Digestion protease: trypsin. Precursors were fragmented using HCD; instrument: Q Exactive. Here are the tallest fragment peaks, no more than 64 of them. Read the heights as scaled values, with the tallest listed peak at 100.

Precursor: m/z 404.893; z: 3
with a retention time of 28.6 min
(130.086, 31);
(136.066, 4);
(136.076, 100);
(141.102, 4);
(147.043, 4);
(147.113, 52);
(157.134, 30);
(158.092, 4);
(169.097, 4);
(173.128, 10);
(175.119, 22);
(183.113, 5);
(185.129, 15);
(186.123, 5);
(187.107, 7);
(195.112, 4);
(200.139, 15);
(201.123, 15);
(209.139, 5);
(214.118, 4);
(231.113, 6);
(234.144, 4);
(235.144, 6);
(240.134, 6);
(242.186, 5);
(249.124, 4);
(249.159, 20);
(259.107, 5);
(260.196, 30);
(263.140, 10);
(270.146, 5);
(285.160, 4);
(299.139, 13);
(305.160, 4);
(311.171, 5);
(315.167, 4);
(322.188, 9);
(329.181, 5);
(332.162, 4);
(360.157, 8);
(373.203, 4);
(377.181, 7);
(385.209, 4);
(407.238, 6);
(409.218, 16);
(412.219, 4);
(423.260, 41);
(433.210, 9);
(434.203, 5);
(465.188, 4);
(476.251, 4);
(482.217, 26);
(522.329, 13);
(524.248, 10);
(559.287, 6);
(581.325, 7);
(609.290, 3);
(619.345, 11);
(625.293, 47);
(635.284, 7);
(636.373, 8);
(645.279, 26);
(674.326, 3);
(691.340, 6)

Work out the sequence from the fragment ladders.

Precursor m/z 404.893, charge 3+, neutral mass 1211.657 Da.

y ladder, read from the C-terminal end, beginning with water plus a proton (19.018):
y1 147.113: +128.095 = K
y2 260.196: +113.083 = L/I
y3 423.260: +163.064 = Y
y4 522.329: +99.069 = V
y5 636.373: +114.044 = N
Difference between MH+ and the last y ion: 576.29 = an unresolved gap

The b-ion series, read from the N-terminus, with a start of 1.007 (one proton):
b2 200.139: +199.132 = a gap consistent with A + K
b3 329.181: +129.042 = E
b4 476.251: +147.070 = F
b6 691.340: +215.089 = a gap consistent with N + T, or Q + S

Given the precursor mass, the b ion at 476.251 and the y ion at 636.373 break bonds that are 101.05 apart: T

These singly charged ions give only part of the sequence: <199.132>EFTNVYLK. L = Leu or Ile.

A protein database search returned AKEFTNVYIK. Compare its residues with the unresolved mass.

199.132 = AK (calculated 199.132)
Calculated mass 1211.655 Da; observed 1211.657 Da.

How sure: secure
Fragment annotation: y1-17 = 130.086; imm(Y) = 136.076; y1 = 147.113; b2-17 = 183.113; int. NV-28 = 186.123; b2 = 200.139; int. NV = 214.118; int. FT-18 = 231.113; int. VY-28 = 235.144; y2-18 = 242.186; int. FT = 249.124; y2 = 260.196; int. VY = 263.140; b3-18 = 311.171; int. TNV = 315.167; b3 = 329.181; int. NVY = 377.181; y3 = 423.260; b4 = 476.251; y4 = 522.329; b5-18 = 559.287; y5-17 = 619.345; y5 = 636.373; b6 = 691.340